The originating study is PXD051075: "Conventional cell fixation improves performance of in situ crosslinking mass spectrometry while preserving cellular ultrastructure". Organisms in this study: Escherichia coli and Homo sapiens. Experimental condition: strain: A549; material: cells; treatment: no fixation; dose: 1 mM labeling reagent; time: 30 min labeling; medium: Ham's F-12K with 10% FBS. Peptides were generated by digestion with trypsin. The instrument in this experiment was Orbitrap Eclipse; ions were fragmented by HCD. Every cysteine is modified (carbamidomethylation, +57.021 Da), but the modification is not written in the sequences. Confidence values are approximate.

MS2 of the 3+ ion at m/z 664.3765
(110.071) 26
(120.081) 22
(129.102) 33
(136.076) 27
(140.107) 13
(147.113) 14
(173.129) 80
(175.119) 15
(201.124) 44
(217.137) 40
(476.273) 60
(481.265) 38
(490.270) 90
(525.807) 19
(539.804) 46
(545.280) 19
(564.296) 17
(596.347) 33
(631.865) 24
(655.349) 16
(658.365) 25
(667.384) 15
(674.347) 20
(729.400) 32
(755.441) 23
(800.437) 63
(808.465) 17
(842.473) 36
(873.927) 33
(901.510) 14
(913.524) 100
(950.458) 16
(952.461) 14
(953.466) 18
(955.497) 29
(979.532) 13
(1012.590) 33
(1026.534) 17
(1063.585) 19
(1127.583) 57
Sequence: RVSEK[+56.0262]VSHVLAALQAGNR (confidence 85%); or anything else (confidence 15%)
Modified residues: propionylation on K5 | Chemical formula: C85H147N29O26 | Theoretical neutral mass: 1990.1072 Da | Precursor error: +0.2 ppm | Intensity explained: 51% | Cleavages seen: 9 of 17 | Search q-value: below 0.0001 | Protein: Talin-1 (TLN1, Q9Y490) | Organism: Homo sapiens | Measured neutral mass: 1990.108 Da
Ions assigned:
(110.071) 26 imm(H)
(120.081) 22 b2-NH3 2+
(129.102) 33 ?
(136.076) 27 ?
(140.107) 13 ?
(147.113) 14 ?
(173.129) 80 ?
(175.119) 15 y1
(201.124) 44 ?
(217.137) 40 ?
(476.273) 60 ?
(481.265) 38 b8-H2O 2+
(490.270) 90 b8 2+
(525.807) 19 ?
(539.804) 46 b9 2+
(545.280) 19 y5
(564.296) 17 ?
(596.347) 33 b10 2+
(631.865) 24 b11 2+
(655.349) 16 ?
(658.365) 25 y6
(667.384) 15 b12 2+
(674.347) 20 ?
(729.400) 32 y7
(755.441) 23 b6
(800.437) 63 y8
(808.465) 17 ?
(842.473) 36 b7
(873.927) 33 ?
(901.510) 14 ?
(913.524) 100 y9
(950.458) 16 ?
(952.461) 14 ?
(953.466) 18 ?
(955.497) 29 ?
(979.532) 13 b8
(1012.590) 33 y10
(1026.534) 17 ?
(1063.585) 19 ?
(1127.583) 57 ?